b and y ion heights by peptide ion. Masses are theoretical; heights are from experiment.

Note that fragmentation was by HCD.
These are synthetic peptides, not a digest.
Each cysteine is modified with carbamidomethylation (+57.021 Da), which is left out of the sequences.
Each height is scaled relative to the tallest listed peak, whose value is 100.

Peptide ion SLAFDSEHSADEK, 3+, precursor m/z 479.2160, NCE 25
147.113 [4] y1
201.123 [23] b2
272.160 [3] b3
276.155 [12] y2
451.696 [3] y8(2+)
509.210 [10] y9(2+)
549.251 [2] y5
582.744 [24] y10(2+)
618.262 [100] y11(2+)
674.804 [2] y12(2+)
686.310 [3] y6
815.353 [1] y7
902.385 [3] y8
1017.412 [5] y9

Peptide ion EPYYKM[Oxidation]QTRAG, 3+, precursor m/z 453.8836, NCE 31
227.103 [6] b2
303.178 [11] y3
340.163 [4] y6(2+)
404.211 [97] y7(2+)
485.742 [100] y8(2+)
532.284 [34] y5
567.274 [71] y9(2+)
615.800 [3] y10(2+)
679.319 [43] y6
807.414 [10] y7

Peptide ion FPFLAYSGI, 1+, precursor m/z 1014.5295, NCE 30
189.123 [4] y2
245.128 [100] b2
276.155 [13] y3
392.197 [82] b3
439.219 [9] y4
505.281 [56] b4
510.256 [11] y5
576.318 [68] b5
623.340 [12] y6
739.381 [23] b6
826.413 [8] b7
867.461 [12] y8
883.435 [7] b8

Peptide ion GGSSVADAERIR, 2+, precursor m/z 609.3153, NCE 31
175.119 [100] y1
202.082 [13] b3
288.203 [15] y2
289.114 [15] b4
380.209 [13] y6(2+)
388.183 [11] b5
415.728 [15] y7(2+)
444.304 [38] y3
459.220 [6] b6
465.262 [17] y8(2+)
508.778 [34] y9(2+)
552.294 [38] y10(2+)
574.247 [19] b7
580.805 [17] y11(2+)
644.384 [91] y5
759.411 [21] y6
830.448 [40] y7
929.516 [11] y8
930.428 [23] b10
1016.548 [13] y9
1043.512 [30] b11

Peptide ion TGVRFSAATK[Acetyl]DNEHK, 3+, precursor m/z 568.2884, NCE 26
147.113 [21] y1
159.076 [3] b2
207.111 [2] y3(2+)
258.145 [6] b3
264.132 [7] y4(2+)
284.172 [22] y2
321.646 [8] y5(2+)
360.195 [12] b7(2+)
395.714 [14] b8(2+)
406.698 [31] y6(2+)
413.214 [2] y3
414.246 [3] b4
446.238 [16] b9(2+)
457.222 [78] y7(2+)
492.741 [36] y8(2+)
527.257 [29] y4
528.259 [9] y9(2+)
531.291 [8] b10(2+)
561.314 [2] b5
588.804 [8] b11(2+)
642.284 [100] y5
645.826 [2] b12(2+)
648.346 [15] b6
710.347 [12] b13(2+)
719.383 [73] b7
723.360 [7] y12(2+)
772.894 [11] y13(2+)
778.876 [35] b14(2+)
790.421 [94] b8
801.405 [23] y14(2+)
812.390 [70] y6
891.468 [27] b9
913.437 [64] y7
984.474 [14] y8
1061.574 [3] b10
1176.601 [3] b11
1419.686 [3] b13

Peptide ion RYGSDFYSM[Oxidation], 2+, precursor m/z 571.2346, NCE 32
166.053 [100] y1
253.085 [98] y2
416.149 [6] y3
464.225 [3] b4
488.712 [1] b8(2+)
563.217 [2] y4
579.252 [85] b5
726.321 [73] b6
889.384 [70] b7
976.416 [28] b8

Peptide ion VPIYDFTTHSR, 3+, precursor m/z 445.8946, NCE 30
175.119 [10] y1
197.128 [56] b2
200.109 [13] y3(2+)
250.632 [9] y4(2+)
262.151 [21] y2
301.156 [7] y5(2+)
310.213 [15] b3
374.690 [33] y6(2+)
399.210 [42] y3
432.204 [24] y7(2+)
473.276 [4] b4
500.258 [44] y4
513.736 [100] y8(2+)
570.278 [31] y9(2+)
588.303 [5] b5
601.305 [45] y5
618.804 [18] y10(2+)
735.371 [6] b6
748.374 [43] y6
863.401 [58] y7
1026.464 [50] y8
1139.548 [7] y9

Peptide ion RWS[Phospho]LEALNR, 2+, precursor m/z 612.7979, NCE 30
175.119 [62] y1
289.162 [25] y2
343.188 [82] b2
402.246 [21] y3
473.283 [69] y4
602.326 [40] y5
715.410 [100] y6
752.313 [24] b5
823.350 [30] b6
882.408 [34] y7

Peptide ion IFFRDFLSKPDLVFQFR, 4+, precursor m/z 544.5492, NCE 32
175.119 [7] y1
261.160 [9] b2
299.161 [8] y4(2+)
322.187 [13] y2
450.246 [31] y3
511.277 [33] y8(2+)
575.324 [5] y9(2+)
577.821 [2] b9(2+)
597.314 [100] y4
618.840 [4] y10(2+)
626.348 [1] b10(2+)
639.012 [52] y15(3+)
679.356 [13] b5
683.861 [16] b11(2+)
688.035 [80] y16(3+)
696.383 [25] y5
740.403 [9] b12(2+)
748.917 [2] y12(2+)
789.938 [3] b13(2+)
809.467 [17] y6
826.425 [18] b6
924.494 [12] y7
939.509 [15] b7
1021.547 [41] y8
1026.541 [9] b8
1154.636 [4] b9
1236.674 [1] y10
1366.715 [2] b11

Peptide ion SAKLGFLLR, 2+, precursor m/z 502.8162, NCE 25
159.076 [6] b2
175.119 [6] y1
287.171 [18] b3
288.203 [3] y2
400.255 [45] b4
401.287 [5] y3
423.782 [93] y7(2+)
457.277 [5] b5
459.300 [11] y8(2+)
548.355 [11] y4
604.345 [3] b6
605.377 [100] y5
717.429 [2] b7
718.461 [84] y6
830.513 [3] b8
846.556 [11] y7

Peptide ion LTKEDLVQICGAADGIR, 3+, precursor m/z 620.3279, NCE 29
175.119 [7] y1
215.139 [4] b2
345.224 [30] y3
400.232 [1] b7(2+)
410.193 [25] y8(2+)
460.251 [9] y4
464.261 [13] b8(2+)
466.735 [7] y9(2+)
520.803 [4] b9(2+)
530.764 [4] y10(2+)
531.289 [23] y5
587.304 [7] b5
602.326 [15] y6
659.347 [81] y7
700.388 [26] b6
799.456 [33] b7
819.378 [100] y8
822.922 [6] y15(2+)
873.446 [5] y16(2+)
927.515 [33] b8
932.462 [45] y9
1040.599 [10] b9
1060.520 [7] y10

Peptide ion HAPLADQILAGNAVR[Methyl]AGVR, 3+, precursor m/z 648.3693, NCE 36
175.119 [5] y1
209.103 [48] b2
402.246 [2] y4
492.789 [1] y10(2+)
549.331 [4] y11(2+)
605.873 [4] y12(2+)
669.902 [22] y13(2+)
727.415 [8] y14(2+)
733.363 [1] b7
762.934 [13] y15(2+)
819.476 [7] y16(2+)
868.002 [100] y17(2+)
903.521 [10] y18(2+)
913.533 [1] y9
984.570 [1] y10
1097.654 [1] y11